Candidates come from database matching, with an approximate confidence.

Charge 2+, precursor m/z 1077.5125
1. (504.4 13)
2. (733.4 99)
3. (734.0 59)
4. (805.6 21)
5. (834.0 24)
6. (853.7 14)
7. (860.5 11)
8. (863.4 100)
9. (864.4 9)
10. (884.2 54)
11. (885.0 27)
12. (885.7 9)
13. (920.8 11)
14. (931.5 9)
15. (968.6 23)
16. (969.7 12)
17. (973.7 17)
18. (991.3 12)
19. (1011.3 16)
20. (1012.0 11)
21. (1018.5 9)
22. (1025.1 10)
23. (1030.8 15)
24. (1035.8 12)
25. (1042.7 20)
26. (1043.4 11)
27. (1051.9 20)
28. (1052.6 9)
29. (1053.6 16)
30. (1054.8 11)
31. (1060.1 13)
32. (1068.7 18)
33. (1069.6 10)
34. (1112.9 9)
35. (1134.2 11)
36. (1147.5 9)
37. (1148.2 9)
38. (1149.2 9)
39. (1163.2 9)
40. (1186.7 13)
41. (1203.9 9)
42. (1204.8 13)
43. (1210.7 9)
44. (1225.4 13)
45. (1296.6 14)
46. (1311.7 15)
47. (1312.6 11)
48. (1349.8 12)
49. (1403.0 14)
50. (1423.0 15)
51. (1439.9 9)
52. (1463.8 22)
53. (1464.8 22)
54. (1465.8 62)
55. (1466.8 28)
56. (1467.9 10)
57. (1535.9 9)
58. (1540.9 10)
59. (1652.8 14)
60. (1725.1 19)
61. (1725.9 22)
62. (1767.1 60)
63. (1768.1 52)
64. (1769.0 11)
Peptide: GSGIDPSTQTELYNTLSDAGK
Chance of being right: 90%
Mods: none; Chemical formula: C90H144N24O37; Precursor error: -0.9 ppm; Share of listed intensity explained: 28%; Cleavages seen: 9 of 20; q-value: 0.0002; Order taken from the database: G1-I4, P6-S7, E11-L12, T15-K21
Assigned peaks: {"y_8": 805.6, "y_16^2": 863.4, "y_17^2": 920.8, "y_9": 968.6, "y_9 M+1": 969.7, "precursor-18^2": 1068.7, "b_12": 1186.7, "y_11": 1210.7, "y_12": 1311.7, "y_12 M+1": 1312.6, "b_13": 1349.8, "y_13": 1439.9, "b_14": 1463.8, "b_14 M+1": 1464.8, "y_14": 1540.9, "y_16": 1725.1, "y_16 M+1": 1725.9}

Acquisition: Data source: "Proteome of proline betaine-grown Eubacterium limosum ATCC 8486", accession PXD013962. Organism(s): Eubacterium limosum. Sample details: strain: ATCC 8486; material: cells; medium: defined medium with 50 mM proline betaine; treatment: growth substrate proline betaine. The peptides come from proteins digested with trypsin. Data were collected on Orbitrap Fusion. The fragment scans are low resolution (about ±0.5 m/z).